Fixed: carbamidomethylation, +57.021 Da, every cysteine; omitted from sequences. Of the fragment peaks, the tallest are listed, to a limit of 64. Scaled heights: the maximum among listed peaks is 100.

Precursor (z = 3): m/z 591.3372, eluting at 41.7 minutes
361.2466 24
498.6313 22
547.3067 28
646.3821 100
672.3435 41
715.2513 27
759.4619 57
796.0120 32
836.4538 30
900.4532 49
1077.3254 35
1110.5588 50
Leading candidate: KM(ox)LGPEIDLIVADITK (prob. 90%)
Monoisotopic mass: 1770.9801 Da
Error: +5.4 ppm
Intensity explained: 66%
Cleavages seen: 6 of 15
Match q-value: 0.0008
Neutral mass: 1770.990 Da
Stretches of unproven order: K1-E6, I7-D8, A12-D13, I14-K16
Peak labels:
361.2466 24 y3+
498.6313 22 ?
547.3067 28 y5+
646.3821 100 y6+
672.3435 41 b6+
715.2513 27 ?
759.4619 57 y7+
796.0120 32 ?
836.4538 30 b8-CH4SO+
900.4532 49 b8+
1077.3254 35 ?
1110.5588 50 ?

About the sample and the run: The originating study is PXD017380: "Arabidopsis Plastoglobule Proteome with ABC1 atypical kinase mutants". Derived from Arabidopsis thaliana. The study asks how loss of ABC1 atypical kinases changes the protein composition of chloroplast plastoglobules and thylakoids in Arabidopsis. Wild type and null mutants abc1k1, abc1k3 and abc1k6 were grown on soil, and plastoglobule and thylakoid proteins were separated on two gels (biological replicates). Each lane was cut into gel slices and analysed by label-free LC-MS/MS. Experimental condition: strain: Col-0; time: 2.5 weeks growth; medium: soil, 16 hour photoperiod. Proteins were proteolysed with trypsin. Mass spectrometer used: Q Exactive.